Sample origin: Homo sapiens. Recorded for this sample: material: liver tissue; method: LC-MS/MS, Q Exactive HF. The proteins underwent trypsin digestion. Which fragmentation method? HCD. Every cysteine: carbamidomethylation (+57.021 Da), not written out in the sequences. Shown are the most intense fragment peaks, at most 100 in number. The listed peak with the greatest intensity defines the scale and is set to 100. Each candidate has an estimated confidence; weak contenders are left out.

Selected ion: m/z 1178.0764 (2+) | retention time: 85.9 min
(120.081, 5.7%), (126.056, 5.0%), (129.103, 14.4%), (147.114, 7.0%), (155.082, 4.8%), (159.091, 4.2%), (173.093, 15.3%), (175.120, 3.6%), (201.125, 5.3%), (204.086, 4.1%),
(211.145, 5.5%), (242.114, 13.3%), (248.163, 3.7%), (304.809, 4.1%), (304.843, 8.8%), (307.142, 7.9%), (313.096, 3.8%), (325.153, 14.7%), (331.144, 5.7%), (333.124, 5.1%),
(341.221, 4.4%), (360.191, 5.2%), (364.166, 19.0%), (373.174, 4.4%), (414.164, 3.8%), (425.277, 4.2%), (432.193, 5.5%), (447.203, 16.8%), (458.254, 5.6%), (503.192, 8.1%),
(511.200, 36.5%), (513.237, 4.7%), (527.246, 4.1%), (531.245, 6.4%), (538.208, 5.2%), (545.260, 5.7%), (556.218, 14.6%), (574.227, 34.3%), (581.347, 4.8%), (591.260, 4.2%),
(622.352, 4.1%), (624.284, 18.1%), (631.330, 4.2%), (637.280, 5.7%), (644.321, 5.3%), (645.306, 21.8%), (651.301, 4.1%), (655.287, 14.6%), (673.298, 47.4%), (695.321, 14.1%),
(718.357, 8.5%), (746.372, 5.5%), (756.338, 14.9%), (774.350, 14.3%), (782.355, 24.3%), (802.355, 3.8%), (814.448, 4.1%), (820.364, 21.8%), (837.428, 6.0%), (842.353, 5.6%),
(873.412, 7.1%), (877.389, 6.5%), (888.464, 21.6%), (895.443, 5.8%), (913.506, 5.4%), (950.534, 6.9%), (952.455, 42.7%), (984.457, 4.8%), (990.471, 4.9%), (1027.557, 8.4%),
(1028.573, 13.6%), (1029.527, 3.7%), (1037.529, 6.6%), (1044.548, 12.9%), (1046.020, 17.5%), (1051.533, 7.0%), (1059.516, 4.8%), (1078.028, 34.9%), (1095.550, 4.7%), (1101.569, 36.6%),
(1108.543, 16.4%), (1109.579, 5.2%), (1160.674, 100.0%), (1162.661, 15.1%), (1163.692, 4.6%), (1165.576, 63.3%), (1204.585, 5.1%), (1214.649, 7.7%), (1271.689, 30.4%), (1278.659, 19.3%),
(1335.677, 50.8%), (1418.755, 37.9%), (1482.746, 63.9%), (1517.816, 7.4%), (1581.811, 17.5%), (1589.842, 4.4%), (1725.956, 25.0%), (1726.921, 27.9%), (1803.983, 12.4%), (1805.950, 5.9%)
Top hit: VTPGSTCAVFGLGGVGLSAIM[+15.9949]GCK, 0.99
Precursor mass error: -2.1 ppm | Matched intensity: 54% | From protein: Alcohol dehydrogenase 1A (ADH1A, P07327) | Protein positions: 190-213
Assigned peaks:
imm F 120.081
y1-H2O+ 129.103
y1+ 147.114
b2+ 201.125
internal PGS 242.114
y2+ 307.142
internal CAV 331.144
internal TCA 333.124
y3+ 364.166
internal TCAV 432.193
y4-CH4SO+ 447.203
internal PGSTC 503.192
y4+ 511.200
internal PGSTCA 574.227
y5+ 624.284
y6+ 695.321
y7-CH4SO+ 718.357
b8-H2O+ 756.338
b8+ 774.350
y7+ 782.355
b9+ 873.412
y9-CH4SO+ 888.464
y8+ 895.443
y9+ 952.455
y11-CH4SO+ 1044.548
y22-CH4SO++ 1046.020
y10+ 1051.533
y22++ 1078.028
y12-CH4SO+ 1101.569
y11+ 1108.543
y12+ 1165.576
y13+ 1278.659
y14+ 1335.677
y15-CH4SO+ 1418.755
y15+ 1482.746
y16-CH4SO+ 1517.816
y16+ 1581.811